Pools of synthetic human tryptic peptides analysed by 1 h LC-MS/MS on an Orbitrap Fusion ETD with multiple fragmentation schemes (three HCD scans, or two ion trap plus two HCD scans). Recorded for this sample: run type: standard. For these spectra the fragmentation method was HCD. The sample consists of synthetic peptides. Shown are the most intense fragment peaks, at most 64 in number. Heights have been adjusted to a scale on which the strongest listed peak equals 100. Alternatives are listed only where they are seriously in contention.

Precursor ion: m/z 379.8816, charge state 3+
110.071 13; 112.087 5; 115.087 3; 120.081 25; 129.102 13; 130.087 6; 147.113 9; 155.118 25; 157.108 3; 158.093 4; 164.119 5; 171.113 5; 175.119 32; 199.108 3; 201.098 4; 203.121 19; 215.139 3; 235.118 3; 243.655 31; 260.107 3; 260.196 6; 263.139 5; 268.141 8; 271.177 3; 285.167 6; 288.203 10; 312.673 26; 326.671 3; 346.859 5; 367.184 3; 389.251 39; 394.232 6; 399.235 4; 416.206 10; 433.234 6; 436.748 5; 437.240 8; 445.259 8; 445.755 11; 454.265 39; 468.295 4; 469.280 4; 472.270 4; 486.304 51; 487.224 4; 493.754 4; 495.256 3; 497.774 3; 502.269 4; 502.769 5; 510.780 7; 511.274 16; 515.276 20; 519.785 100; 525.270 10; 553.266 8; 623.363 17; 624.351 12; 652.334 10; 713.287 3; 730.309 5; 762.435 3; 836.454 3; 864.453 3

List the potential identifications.
VMQRHPTLR
Assignment confidence: 0.99

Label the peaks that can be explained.
ion	m/z
imm(H)	110.071
imm(R-NH3)	112.087
y(1)-H2O+	157.108
y(1)-NH3+	158.093
int(PT-CO)	171.113
y(1)+	175.119
int(PT)	199.108
a(2)+	203.121
int(TL)	215.139
int(HP)	235.118
y(4)++	243.655
int(MQ)	260.107
y(2)-NH3+	271.177
int(QR)	285.167
y(2)+	288.203
b(5)++	326.671
y(8)+++	346.859
y(3)+	389.251
int(MQR)	416.206
y(7)-H2O++	445.259
y(7)-NH3++	445.755
y(7)++	454.265
y(4)-H2O+	468.295
y(4)-NH3+	469.280
y(4)+	486.304
y(8)-H2O++	510.780
y(8)-NH3++	511.274
b(4)+	515.276
y(8)++	519.785
int(MQRH)	553.266
y(5)+	623.363
b(5)+	652.334
y(6)-NH3+	762.435